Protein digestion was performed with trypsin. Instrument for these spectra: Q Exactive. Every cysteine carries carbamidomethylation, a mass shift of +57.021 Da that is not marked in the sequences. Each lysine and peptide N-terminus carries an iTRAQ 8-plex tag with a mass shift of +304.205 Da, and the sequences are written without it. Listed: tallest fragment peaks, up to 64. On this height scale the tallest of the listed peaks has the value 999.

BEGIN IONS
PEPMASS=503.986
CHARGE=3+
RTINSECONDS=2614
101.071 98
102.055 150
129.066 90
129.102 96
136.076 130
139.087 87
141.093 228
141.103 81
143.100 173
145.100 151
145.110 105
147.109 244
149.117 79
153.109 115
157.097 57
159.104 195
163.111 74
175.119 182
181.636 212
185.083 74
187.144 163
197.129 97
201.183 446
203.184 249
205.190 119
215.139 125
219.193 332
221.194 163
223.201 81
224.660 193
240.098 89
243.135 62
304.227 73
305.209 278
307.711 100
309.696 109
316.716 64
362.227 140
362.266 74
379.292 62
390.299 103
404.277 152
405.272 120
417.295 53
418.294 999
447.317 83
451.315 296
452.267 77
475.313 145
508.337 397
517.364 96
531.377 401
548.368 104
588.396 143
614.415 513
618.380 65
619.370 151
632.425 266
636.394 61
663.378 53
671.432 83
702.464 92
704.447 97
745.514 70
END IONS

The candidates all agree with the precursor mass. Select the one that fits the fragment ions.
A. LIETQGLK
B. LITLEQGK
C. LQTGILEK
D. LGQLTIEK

Option: B; peptide: LITLEQGK. The b and y ions that match come to 3 for A, 7 for B, 2 for C and 3 for D.

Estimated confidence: 99%
Assigned peaks: 451.32 (y1 +K), 508.34 (y2 +G), 636.39 (y3 +Q), 418.29 (b1 +L), 531.38 (b2 +I), 632.43 (b3 +T), 745.51 (b4 +L), 618.38 (y3-H2O), 619.37 (y3-NH3), 614.42 (b3-H2O), 390.30 (a1), 101.07 (imm. Q), 102.06 (imm. E), 305.21 (tag ion)